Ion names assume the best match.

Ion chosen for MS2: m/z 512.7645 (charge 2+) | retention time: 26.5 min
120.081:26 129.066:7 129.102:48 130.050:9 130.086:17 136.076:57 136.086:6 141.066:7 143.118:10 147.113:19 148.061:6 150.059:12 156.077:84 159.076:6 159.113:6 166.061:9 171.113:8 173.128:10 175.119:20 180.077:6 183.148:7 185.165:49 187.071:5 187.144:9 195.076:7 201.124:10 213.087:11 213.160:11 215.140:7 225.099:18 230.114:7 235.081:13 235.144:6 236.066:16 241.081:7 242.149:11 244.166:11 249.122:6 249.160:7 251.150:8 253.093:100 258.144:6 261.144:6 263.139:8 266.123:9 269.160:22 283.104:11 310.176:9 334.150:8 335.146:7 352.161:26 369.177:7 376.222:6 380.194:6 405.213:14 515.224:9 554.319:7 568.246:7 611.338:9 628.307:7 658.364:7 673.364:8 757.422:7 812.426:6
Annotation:
- y1 +H, 156.077
- y2 +L, 269.160
- y5 +YLQ, 673.364
- b2 +DH, 253.093
- b3 +V, 352.161
- b4 +Y, 515.224
- b5 +L, 628.307
- y2-H2O, 251.150
- y3-NH3, 380.194
- b2-H2O, 235.081
- b3-H2O, 334.150
- a2, 225.099
- int. VYL, 376.222
- int. YLQ, 405.213
- immonium Y, 136.076
Call: DHVYLQLH
Confidence: 99%
Close rivals: none
PTMs: none
Molecular formula: C47H69N13O13
Precursor error: +0.7 ppm
Backbone bonds with an ion: 6 of 7
Measured neutral mass: 1023.514 Da
Residues whose order the peaks leave open: D1-H2

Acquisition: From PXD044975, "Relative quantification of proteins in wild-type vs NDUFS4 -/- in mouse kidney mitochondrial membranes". This sample is of Mus musculus origin. The study examines how loss of complex I subunit NDUFS4, in a mouse model of Leigh syndrome, affects complex I structure, assembly and function. This dataset gives label-free relative quantification of proteins in kidney mitochondrial membranes from wild-type and ndufs4 knockout littermates, with repeated injections of one sample per genotype. Sample conditions: material: kidney mitochondrial membranes; genotype: wild type; health: healthy; time: age 4-5 weeks. Digestion: trypsin. Instrument: Q Exactive HF, HCD.